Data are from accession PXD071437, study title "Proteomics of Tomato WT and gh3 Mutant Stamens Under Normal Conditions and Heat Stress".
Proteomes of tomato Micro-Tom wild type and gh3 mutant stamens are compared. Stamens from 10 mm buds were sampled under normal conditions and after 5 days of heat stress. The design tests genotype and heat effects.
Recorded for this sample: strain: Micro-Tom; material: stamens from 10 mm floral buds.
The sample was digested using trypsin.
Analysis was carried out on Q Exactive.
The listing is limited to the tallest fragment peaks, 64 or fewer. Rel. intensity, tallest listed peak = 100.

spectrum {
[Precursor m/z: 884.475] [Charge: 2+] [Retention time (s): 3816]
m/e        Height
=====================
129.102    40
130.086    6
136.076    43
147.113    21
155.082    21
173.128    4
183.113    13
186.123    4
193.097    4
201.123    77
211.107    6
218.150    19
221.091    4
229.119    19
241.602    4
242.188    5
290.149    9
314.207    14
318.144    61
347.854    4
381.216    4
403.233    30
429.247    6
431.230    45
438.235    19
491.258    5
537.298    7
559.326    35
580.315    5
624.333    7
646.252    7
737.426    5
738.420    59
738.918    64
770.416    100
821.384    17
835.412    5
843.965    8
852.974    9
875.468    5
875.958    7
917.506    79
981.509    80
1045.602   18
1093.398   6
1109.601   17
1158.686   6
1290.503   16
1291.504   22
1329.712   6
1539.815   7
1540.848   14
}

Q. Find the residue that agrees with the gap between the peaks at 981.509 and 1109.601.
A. Observed 128.092, residue mass 128.095, matched to lysine (K).

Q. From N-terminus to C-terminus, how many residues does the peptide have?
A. 16 residues in total.

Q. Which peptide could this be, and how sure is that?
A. EVPGYLKPM[Oxidation]LSVGYAK
Assignment confidence: confident

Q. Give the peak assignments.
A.
y1: 147.113
y2: 218.150
y3: 381.216
y4: 438.235
y5: 537.298
y6: 624.333
y7: 737.426
y9: 981.509
y9++: 491.258
y10: 1109.601
y14: 1539.815
y14++: 770.416
b2: 229.119
y1-H2O: 129.102
y1-NH3: 130.086
y9-CH4SO: 917.506
y10-CH4SO: 1045.602
y11-CH4SO: 1158.686
y14-CH4SO++: 738.420
b2-H2O: 211.107
a2: 201.123
parent-H2O++: 875.468
parent-NH3++: 875.958
int(PG): 155.082
int(GY-CO): 193.097
int(GY): 221.091
int(LK): 242.188
int(PGY): 318.144
int(PGYL): 431.230
int(PGYLK): 559.326
Y immonium: 136.076
y14-CH4SO++ iso1: 738.918

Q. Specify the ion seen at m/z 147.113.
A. At m/z 147.113 the ion is y1, which denotes the last residue (K), charge 1+.